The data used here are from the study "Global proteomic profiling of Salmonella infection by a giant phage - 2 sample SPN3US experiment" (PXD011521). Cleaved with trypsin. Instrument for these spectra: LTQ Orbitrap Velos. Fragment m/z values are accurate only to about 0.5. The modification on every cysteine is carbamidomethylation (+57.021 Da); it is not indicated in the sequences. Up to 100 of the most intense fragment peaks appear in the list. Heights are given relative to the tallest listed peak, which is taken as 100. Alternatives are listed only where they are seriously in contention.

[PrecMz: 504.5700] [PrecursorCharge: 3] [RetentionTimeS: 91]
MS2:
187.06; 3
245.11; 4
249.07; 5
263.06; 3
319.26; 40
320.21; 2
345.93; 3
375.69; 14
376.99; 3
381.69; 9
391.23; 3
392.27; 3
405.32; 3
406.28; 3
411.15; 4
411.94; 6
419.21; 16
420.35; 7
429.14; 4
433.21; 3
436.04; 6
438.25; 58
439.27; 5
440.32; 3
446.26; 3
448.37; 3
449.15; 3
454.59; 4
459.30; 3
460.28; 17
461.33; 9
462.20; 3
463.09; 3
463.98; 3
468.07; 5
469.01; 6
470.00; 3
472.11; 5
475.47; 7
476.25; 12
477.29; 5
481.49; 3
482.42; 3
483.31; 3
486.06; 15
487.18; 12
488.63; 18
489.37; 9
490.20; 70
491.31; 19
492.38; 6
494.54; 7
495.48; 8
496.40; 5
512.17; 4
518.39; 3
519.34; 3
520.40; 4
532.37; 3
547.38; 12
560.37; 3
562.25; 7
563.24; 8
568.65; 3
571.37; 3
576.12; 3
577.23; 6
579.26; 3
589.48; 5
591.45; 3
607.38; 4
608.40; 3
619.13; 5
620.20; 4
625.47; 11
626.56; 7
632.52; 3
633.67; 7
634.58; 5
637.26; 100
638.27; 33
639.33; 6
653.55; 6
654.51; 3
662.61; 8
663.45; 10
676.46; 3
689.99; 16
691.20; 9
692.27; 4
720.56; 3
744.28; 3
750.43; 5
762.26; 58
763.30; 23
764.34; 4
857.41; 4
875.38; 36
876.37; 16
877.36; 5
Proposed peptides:
1. ADDFIEALFARED, confident
Formula: C67H98N16O24
Matched intensity: 59%
Backbone bonds with an ion: 9 of 12
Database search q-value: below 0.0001
Assigned peaks:
- 187.06: b2
- 263.06: y2
- 319.26: y5++
- 375.69: y6++
- 381.69: b7++
- 419.21: y3
- 438.25: b8++
- 449.15: b4
- 490.20: y4
- 491.31: y4 13C
- 547.38: b10++
- 562.25: b5
- 625.47: b11++
- 637.26: y5
- 638.27: y5 13C
- 663.45: y11++
- 689.99: b12++
- 750.43: y6
- 762.26: b7
- 763.30: b7 13C
- 875.38: b8
- 876.37: b8 13C